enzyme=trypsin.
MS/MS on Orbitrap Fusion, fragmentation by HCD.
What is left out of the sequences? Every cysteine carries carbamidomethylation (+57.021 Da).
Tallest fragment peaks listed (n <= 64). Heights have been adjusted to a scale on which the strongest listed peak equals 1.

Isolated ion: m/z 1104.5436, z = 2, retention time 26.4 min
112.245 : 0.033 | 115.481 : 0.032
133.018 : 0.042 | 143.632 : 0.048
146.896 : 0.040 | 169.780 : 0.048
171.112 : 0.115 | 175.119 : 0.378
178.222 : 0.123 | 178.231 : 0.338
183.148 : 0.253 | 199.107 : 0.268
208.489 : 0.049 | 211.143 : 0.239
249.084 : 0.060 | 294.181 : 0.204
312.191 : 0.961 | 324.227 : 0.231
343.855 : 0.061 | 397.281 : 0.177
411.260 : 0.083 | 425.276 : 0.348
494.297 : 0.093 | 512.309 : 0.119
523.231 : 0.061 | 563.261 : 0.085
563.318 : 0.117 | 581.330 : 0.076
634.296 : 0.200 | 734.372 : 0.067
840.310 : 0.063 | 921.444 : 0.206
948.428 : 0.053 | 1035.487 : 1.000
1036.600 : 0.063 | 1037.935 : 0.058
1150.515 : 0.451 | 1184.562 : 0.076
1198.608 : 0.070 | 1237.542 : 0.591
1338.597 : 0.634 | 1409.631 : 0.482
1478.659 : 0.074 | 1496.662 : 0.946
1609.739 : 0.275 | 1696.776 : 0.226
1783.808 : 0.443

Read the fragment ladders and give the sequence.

For precursor m/z 1104.5436 and charge 2+: neutral mass 2207.073 Da.

For the y series, read from the C-terminus and start from water plus a proton (19.018):
y1 175.119: +156.101 = R
y 563.261: +388.142 = a stretch that the mass alone does not identify
y 634.296: +71.035 = A
y 921.444: +287.148 = a gap consistent with M + R
y 1035.487: +114.043 = N
y 1150.515: +115.028 = maybe D
y 1237.542: +87.027 = S
y 1338.597: +101.055 = T
y 1409.631: +71.034 = A
y 1496.662: +87.031 = S
y 1609.739: +113.077 = L/I
y 1696.776: +87.037 = S
y 1783.808: +87.032 = S
What remains between the final y ion and the whole peptide (MH+)? 424.27 = a stretch that the mass alone does not identify

Reading from the N-terminal end, the b series starts at a proton (1.007):
b2 199.107: +198.100 = a gap consistent with P + T
b3 312.191: +113.084 = L/I
b4 425.276: +113.085 = L/I
b5 512.309: +87.033 = S

Sequence with mass gaps: (198.100 Da)LLSSLSATS(115.028 Da)N(287.148 Da)A(388.142 Da)R. Mass does not tell L from I, so L stands for either.

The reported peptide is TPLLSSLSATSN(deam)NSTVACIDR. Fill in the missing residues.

TP accounts for the 198.100 gap (calc. 198.100).
N(deam) accounts for the 115.028 gap (calc. 115.027).
STV accounts for the 287.148 gap (calc. 287.148).
C(cam)ID accounts for the 388.142 gap (calc. 388.142).
Peptide mass: 2207.074 Da (calculated).

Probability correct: 98%
Peak annotations:
m/z 171.112: a2
m/z 175.119: y1
m/z 183.148: int. PL-CO
m/z 199.107: b2
m/z 211.143: int. PL
m/z 294.181: b3-H2O
m/z 312.191: b3
m/z 324.227: int. PLL
m/z 397.281: a4
m/z 411.260: int. PLLS
m/z 425.276: b4
m/z 494.297: b5-H2O
m/z 512.309: b5
m/z 563.261: y4
m/z 581.330: b6-H2O
m/z 634.296: y5
m/z 921.444: y8
m/z 1035.487: y9
m/z 1150.515: y10
m/z 1237.542: y11
m/z 1338.597: y12
m/z 1409.631: y13
m/z 1478.659: y14-H2O
m/z 1496.662: y14
m/z 1609.739: y15
m/z 1696.776: y16
m/z 1783.808: y17